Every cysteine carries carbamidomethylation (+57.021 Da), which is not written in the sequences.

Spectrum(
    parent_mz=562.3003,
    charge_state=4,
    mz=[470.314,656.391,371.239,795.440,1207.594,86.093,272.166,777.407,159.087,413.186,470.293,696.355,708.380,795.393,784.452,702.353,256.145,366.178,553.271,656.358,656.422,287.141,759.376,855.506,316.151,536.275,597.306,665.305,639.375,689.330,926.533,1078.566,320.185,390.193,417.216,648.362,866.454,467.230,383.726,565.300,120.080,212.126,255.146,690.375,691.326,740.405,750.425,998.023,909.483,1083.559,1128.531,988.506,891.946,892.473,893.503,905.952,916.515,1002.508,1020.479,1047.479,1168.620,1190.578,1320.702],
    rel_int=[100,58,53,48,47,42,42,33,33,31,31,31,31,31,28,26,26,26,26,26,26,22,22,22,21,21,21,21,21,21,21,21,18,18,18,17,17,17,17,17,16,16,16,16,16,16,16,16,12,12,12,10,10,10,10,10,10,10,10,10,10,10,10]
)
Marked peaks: 371.24 -> y3 +VPR, 470.31 -> y4 +V, 656.39 -> y5 +W, 784.45 -> y6 +Q, 855.51 -> y7 +A, 926.53 -> y8 +A, 366.18 -> b3 +LDH, 467.23 -> b4 +T, 708.38 -> b6 +LQ, 795.39 -> b7 +S, 892.47 -> b8 +P, 1207.59 -> b10 +WE, 696.36 -> b12(2+) +IA, 255.15 -> y2-NH3, 639.38 -> y5-NH3, 320.19 -> y5-NH3(2+), 909.48 -> y8-NH3, 690.38 -> b6-H2O, 777.41 -> b7-H2O, 1190.58 -> b10-NH3, 413.19 -> int(PWE), 597.31 -> int(PWEIA)
Potential peptides:
  LDHTLQSPWEIAAQWVVPR: 0.99
Precursor mass error: +3.4 ppm; Matched intensity: 45%; Cleavages seen: 12 of 18; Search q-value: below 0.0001; Protein match: Glycosaminoglycan xylosylkinase (FAM20B, O75063); Measured neutral mass: 2245.172 Da; Stretches of unproven order: L1-H3, L5-Q6, W9-E10, V17-R19

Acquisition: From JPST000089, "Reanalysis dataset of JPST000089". The sample originates from Homo sapiens. Recorded for this sample: strain: TIG-120; material: dermal fibroblast cells. Proteins were proteolysed with trypsin. Acquisition instrument: TripleTOF 5600.